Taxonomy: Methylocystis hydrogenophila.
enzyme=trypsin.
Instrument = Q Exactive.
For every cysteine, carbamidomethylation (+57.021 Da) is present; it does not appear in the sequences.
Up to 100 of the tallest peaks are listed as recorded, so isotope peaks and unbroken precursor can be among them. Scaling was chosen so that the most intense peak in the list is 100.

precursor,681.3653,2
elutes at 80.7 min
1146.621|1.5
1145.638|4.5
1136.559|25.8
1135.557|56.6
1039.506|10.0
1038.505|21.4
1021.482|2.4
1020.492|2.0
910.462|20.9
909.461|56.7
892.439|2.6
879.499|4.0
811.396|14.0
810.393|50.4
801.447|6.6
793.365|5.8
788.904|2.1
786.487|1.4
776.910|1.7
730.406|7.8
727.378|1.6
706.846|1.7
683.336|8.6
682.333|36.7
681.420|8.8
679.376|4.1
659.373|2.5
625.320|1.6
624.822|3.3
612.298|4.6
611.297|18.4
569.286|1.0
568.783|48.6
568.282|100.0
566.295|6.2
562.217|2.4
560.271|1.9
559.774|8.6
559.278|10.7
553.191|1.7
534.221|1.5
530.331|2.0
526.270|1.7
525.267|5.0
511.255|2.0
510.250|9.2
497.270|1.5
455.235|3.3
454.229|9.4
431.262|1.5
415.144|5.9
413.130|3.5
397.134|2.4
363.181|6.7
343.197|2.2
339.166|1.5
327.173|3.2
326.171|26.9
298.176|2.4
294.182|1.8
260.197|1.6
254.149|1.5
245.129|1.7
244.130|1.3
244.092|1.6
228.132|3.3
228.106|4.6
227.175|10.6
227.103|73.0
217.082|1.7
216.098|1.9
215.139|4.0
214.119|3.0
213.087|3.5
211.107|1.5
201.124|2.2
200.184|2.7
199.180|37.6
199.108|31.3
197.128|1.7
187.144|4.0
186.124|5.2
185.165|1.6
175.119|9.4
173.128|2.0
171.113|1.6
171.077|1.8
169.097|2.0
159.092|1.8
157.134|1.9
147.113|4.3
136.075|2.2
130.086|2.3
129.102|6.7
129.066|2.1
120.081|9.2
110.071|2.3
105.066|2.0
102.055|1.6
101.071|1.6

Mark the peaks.
175.12 y1 +R | 363.18 y3 +GM | 510.25 y4 +F | 611.30 y5 +T | 810.39 y7 +QA | 909.46 y8 +V | 1038.51 y9 +E | 1135.56 y10 +P | 568.28 y10(2+) | 624.82 y11(2+) +L | 227.18 b2 +LL | 793.37 y7-NH3 | 892.44 y8-NH3 | 1020.49 y9-H2O | 1021.48 y9-NH3 | 559.28 y10-H2O(2+) | 199.18 a2 | 199.11 internal-PE-CO | 227.10 internal-PE | 326.17 internal-PEV | 454.23 internal-PEVQ | 525.27 internal-PEVQA | 101.07 imm. Q | 102.06 imm. E | 120.08 imm. F | 200.18 a2 iso1 | 228.11 internal-PE iso1 | 327.17 internal-PEV iso1 | 455.24 internal-PEVQ iso1 | 511.26 y4 iso1 | 526.27 internal-PEVQA iso1 | 559.77 y10-H2O(2+) iso1 | 560.27 y10-H2O(2+) iso2 | 568.78 y10(2+) iso1 | 569.29 y10(2+) iso2 | 612.30 y5 iso1 | 625.32 y11(2+) iso1 | 811.40 y7 iso1 | 910.46 y8 iso1 | 1039.51 y9 iso1 | 1136.56 y10 iso1

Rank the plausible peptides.
LLPEVQATFGMR
Certainty: secure, 99%
Other contenders: none in contention

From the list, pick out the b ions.
b2.